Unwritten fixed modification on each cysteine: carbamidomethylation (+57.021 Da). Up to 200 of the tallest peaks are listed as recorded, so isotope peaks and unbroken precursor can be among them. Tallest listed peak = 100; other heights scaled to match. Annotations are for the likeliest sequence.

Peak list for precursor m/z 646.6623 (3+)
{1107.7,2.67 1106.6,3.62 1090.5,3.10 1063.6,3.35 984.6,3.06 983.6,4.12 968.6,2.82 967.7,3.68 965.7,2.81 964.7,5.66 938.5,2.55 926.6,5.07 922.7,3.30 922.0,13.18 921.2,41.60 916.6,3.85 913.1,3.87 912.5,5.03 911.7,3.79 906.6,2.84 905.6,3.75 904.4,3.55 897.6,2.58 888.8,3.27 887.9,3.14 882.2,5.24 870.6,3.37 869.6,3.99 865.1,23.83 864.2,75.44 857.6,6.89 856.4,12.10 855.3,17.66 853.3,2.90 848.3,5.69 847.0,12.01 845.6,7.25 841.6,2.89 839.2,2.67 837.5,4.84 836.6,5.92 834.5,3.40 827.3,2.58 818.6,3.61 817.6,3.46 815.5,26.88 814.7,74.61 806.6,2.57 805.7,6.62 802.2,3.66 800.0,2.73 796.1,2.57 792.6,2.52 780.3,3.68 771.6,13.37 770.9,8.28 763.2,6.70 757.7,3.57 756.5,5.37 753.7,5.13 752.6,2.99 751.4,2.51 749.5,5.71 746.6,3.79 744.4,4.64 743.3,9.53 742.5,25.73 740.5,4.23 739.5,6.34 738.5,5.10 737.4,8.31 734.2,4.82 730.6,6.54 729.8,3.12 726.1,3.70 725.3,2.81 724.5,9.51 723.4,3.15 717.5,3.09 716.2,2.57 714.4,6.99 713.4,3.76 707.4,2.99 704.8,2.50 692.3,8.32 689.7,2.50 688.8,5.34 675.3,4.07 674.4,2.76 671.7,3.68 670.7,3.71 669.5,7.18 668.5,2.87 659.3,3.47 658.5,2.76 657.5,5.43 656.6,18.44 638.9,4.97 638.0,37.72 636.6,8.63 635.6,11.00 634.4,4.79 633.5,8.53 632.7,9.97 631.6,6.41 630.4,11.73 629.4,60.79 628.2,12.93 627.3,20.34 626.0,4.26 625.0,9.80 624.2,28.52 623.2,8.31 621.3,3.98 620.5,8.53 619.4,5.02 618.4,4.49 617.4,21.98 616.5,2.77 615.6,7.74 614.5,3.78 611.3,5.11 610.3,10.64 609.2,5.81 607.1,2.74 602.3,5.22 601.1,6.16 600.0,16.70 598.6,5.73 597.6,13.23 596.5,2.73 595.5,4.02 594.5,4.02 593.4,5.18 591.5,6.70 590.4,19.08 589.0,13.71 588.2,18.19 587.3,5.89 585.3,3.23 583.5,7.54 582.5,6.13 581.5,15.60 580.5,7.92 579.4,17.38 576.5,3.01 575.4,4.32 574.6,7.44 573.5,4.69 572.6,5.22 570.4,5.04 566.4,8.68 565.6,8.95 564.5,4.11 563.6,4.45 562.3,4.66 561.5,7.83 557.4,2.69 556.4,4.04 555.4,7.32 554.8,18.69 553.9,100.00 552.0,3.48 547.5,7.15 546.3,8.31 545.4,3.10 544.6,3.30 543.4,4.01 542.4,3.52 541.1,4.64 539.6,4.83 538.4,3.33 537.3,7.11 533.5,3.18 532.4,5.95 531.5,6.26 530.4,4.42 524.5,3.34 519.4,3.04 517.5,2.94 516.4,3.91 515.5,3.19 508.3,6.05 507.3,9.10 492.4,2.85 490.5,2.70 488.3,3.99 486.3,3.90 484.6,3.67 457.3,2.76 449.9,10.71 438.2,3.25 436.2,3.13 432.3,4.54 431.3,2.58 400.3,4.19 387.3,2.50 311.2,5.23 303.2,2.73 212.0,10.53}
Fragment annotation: 579.4 (y5); 742.5 (y6 +Y); 983.6 (y8 +KL); 600.0 (y10++ +SQ); 656.6 (y11++ +L); 770.9 (y13++ +ND); 814.7 (y14++ +S); 864.2 (y15++ +V); 921.2 (y16++ +N); 212.0 (b2 +PN); 311.2 (b3 +V); 627.3 (b6 +SND); 610.3 (b6-NH3); 855.3 (y7 or y15-H2O++); 580.5 (y5 M+1); 611.3 (b6-NH3 M+1); 743.3 (y6 M+1); 984.6 (y8 M+1)
Candidate peptides: {"PNVSNDLSQKLYATMEK": 0.99}
Modified residues: none; Calculated mass: 1936.9564 Da; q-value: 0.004; Termini: one end was not made by the enzyme

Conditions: Sample species: Homo sapiens. Peptides were produced with trypsin as the protease. Acquisition details: instrument LTQ Orbitrap Elite, fragmentation CID. The fragment scans are low resolution (about ±0.5 m/z).